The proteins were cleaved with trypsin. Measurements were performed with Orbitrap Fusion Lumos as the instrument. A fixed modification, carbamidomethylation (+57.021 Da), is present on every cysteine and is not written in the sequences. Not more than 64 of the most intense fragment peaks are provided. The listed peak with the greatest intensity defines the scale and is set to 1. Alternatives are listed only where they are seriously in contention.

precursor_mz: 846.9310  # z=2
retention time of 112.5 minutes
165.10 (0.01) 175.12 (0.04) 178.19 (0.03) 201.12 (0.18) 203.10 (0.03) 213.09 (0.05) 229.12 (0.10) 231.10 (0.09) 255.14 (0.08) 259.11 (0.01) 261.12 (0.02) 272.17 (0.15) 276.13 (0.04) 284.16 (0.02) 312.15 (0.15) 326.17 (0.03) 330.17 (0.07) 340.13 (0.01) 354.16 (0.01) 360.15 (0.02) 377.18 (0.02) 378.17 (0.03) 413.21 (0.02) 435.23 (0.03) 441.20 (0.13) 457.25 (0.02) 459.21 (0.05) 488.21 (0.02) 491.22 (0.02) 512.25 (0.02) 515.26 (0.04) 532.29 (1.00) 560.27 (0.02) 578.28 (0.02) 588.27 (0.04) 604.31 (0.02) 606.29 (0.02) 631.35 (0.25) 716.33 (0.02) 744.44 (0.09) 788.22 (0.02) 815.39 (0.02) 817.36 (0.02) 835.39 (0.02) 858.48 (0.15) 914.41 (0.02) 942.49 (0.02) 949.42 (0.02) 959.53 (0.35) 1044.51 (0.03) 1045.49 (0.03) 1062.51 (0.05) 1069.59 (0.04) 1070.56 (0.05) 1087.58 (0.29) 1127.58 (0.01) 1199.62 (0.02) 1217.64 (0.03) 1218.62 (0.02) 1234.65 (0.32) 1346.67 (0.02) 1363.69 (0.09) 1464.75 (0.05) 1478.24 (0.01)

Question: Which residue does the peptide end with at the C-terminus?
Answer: R, that is, arginine.

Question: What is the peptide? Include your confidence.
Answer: DLTEFQTNLVPYPR
Confidence: very strong

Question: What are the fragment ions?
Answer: 175.12 -> y1, 272.17 -> y2, 435.23 -> y3, 532.29 -> y4, 631.35 -> y5, 744.44 -> y6, 858.48 -> y7, 959.53 -> y8, 1087.58 -> y9, 1234.65 -> y10, 1363.69 -> y11, 1464.75 -> y12, 229.12 -> b2, 330.17 -> b3, 459.21 -> b4, 835.39 -> b7, 949.42 -> b8, 1062.51 -> b9, 255.14 -> y2-NH3, 515.26 -> y4-NH3, 1070.56 -> y9-NH3, 1217.64 -> y10-NH3, 1346.67 -> y11-NH3, 312.15 -> b3-H2O, 441.20 -> b4-H2O, 588.27 -> b5-H2O, 716.33 -> b6-H2O, 201.12 -> a2, 203.10 -> TE-CO internal, 213.09 -> TE-H2O internal, 231.10 -> TE internal, 261.12 -> PY internal, 276.13 -> FQ internal, 360.15 -> TEF-H2O internal, 377.18 -> FQT internal, 378.17 -> TEF internal, 457.25 -> VPYP internal, 491.22 -> FQTN internal

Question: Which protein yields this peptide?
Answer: Tubulin alpha-1A chain (TUBA1A, Q71U36), residues 251 to 264 (other genes whose proteins hold it: 6).

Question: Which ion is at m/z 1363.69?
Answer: That peak, m/z 1363.69, is y11: the last 11 residues (EFQTNLVPYPR), charge 1+.

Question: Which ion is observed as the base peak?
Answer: The peak at m/z 532.29 is the ion y4, which here means the last 4 residues (PYPR), charge 1+.

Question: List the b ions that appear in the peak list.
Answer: b2, b3, b4, b7, b8 and b9.